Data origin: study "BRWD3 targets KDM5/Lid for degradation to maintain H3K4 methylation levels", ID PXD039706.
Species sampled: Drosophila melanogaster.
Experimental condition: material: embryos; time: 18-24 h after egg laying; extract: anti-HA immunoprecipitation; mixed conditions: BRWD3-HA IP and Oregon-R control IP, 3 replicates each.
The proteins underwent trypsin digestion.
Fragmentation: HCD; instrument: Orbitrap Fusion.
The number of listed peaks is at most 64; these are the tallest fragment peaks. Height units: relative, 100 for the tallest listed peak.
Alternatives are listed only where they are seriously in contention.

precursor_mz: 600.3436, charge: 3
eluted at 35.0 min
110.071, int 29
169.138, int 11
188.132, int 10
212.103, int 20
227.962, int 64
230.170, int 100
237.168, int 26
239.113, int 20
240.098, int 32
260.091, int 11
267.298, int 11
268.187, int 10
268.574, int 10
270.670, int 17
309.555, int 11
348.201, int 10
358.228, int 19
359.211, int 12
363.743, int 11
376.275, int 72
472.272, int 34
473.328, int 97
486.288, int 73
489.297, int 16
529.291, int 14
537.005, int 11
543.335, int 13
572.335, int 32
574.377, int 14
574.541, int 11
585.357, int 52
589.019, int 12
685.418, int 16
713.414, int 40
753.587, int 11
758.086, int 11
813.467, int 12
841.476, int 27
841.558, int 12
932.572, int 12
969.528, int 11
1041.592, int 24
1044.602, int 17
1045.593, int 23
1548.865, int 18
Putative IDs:
* [TMT6plex]-QQVQQQQQTPK[TMT6plex] [very high]
Precursor error: -0.7 ppm | Share of listed intensity explained: 50% | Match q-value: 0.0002 | Species: Drosophila melanogaster
Ion assignments: 230.170: whole tag, 237.168: y2++, 358.228: b1, 376.275: y1, 473.328: y2, 486.288: b2, 574.377: y3, 585.357: b3, 685.418: a4, 713.414: b4, 813.467: y5-NH3, 841.476: b5, 969.528: b6